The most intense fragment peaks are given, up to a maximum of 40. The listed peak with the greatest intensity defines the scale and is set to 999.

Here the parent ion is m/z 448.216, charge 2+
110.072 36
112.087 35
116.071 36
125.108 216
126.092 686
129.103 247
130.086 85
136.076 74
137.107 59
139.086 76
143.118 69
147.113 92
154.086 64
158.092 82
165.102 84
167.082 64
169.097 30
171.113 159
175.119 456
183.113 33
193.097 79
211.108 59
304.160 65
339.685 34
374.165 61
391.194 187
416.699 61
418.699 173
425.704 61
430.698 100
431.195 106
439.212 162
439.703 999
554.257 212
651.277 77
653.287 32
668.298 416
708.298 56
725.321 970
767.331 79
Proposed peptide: [+42.0106]-KGNYSER [90%]
PTMs: acetylation on the N-terminus
Elemental formula: C37H58N12O14
Matched intensity: 62%
Observed mass: 894.417 Da
Peak assignments: [(175.119, "y1"), (304.160, "y2"), (391.194, "y3"), (554.257, "y4"), (668.298, "y5"), (725.321, "y6"), (171.113, "b1"), (158.092, "y1-NH3"), (374.165, "y3-NH3"), (651.277, "y5-NH3"), (708.298, "y6-NH3"), (211.108, "b2-NH3"), (143.118, "a1"), (439.212, "precursor-H2O(2+)"), (439.703, "precursor-NH3(2+)"), (112.087, "immonium R-NH3"), (136.076, "immonium Y")]

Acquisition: Derived from Homo sapiens. Recorded for this sample: run type: fraction series; material: kidney cortex biopsy, pooled; fraction: gel slice 22. Proteins were cut into peptides with trypsin. Analysis was carried out on Q Exactive HF.